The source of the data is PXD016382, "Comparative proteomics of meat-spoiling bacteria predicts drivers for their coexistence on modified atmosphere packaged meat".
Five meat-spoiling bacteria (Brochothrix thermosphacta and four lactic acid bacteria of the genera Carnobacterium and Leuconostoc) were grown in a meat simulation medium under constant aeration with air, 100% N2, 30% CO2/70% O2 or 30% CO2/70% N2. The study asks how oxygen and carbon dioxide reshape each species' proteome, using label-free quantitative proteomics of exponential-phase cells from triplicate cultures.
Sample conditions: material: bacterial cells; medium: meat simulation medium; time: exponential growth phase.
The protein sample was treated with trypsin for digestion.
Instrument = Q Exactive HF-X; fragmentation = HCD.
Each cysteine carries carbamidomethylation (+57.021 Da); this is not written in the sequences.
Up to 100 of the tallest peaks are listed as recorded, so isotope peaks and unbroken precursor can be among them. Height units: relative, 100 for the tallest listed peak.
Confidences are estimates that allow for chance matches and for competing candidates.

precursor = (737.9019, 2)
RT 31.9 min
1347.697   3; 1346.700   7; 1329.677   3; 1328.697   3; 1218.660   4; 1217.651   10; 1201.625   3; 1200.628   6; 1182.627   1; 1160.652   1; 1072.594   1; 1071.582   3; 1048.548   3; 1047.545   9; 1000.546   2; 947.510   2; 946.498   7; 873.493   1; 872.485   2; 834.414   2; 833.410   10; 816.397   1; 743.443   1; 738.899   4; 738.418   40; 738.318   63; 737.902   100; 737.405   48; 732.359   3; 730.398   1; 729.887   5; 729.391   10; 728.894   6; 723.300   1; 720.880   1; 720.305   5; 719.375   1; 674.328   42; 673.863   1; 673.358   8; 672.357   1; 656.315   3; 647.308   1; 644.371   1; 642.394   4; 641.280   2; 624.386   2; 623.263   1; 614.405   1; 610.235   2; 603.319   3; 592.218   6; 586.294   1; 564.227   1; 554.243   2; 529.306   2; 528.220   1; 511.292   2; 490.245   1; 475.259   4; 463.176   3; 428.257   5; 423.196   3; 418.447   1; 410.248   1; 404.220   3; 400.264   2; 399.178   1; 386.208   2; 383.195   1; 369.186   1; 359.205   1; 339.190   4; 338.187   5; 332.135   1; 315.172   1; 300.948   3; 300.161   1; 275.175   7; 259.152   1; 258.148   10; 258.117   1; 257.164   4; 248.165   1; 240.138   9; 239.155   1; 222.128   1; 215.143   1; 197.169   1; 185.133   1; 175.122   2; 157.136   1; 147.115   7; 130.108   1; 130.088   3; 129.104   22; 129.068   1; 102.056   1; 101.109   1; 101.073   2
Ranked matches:
1. KEGLTITEQAEQK (secure, 99%)
Theoretical neutral mass: 1473.7675 Da
Intensity explained: 53%
Bond coverage: 12 of 12
Observed mass: 1473.789 Da
Order not fixed by the main ion series: none
What each peak is:
prec++	737.902
y1-H2O	129.104
y7	833.410
b2	258.148
prec-NH3++	729.391
y11	1217.651
y9	1047.545
b2-H2O	240.138
y1	147.115
y2	275.175
y12	1346.700
y8	946.498
b11	1200.628
prec-H2O++	728.894
b4	428.257
prec-NH3++ M+1	729.887
b6	642.394
y11 M+1	1218.660
y2-H2O	257.164
y4	475.259
y9 M+1	1048.548
y1-NH3	130.088
y5	603.319
y6	732.359
y12 M+1	1347.697
b10	1071.582
b12	1328.697
b11 M+1	1201.625
y3	404.220
y12-NH3	1329.677
b5	529.306
y7 M+1	834.414
b9	1000.546
y3-H2O	386.208
b8	872.485
b5-H2O	511.292
Q immonium	101.073
a4	400.264
b6-H2O	624.386
a1	101.109
b10 M+1	1072.594
b7	743.443
y5-NH3	586.294
int LT	215.143
b8 M+1	873.493
E immonium	102.056
b3	315.172
b4-H2O	410.248
b11-H2O	1182.627
y1-H2O M+1	130.108
int EGL	300.161
b2 M+1	259.152